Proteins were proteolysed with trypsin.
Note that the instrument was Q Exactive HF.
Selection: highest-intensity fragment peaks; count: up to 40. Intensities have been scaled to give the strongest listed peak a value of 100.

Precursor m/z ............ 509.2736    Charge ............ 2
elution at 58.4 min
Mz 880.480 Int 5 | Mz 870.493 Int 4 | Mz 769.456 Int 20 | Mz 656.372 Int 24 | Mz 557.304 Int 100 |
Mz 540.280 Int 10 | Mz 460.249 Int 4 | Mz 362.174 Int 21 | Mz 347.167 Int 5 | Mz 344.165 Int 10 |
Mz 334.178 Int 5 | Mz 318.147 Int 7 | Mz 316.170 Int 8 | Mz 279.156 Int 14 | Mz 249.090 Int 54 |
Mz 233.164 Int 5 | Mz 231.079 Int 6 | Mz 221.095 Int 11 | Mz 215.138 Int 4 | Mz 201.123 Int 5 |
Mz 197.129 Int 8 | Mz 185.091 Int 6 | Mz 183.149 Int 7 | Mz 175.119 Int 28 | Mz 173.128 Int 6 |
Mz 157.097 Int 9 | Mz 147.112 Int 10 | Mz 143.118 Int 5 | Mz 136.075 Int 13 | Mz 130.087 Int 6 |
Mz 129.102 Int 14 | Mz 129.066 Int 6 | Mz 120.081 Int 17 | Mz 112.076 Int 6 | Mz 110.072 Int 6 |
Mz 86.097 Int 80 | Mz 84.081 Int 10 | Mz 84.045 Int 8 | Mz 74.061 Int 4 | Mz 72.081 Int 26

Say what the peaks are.
175.119  y1 +R
347.167  y3 +GD
460.249  y4 +L
557.304  y5 +P
279.156  y5 2+
656.372  y6 +V
769.456  y7 +L
249.090  b2 +M(ox)T
362.174  b3 +L
185.091  b2-CH4SO
231.079  b2-H2O
344.165  b3-H2O
540.280  b5-H2O
221.095  a2
334.178  a3
197.129  internal-VP
215.138  internal-TL
72.081  imm(V)
74.061  imm(T)
86.097  imm(L/I)

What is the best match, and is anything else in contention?
1) M(ox)TLVPLGDR (0.99)

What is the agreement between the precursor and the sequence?
The computed m/z is 509.2735; the error is therefore +0.2 ppm.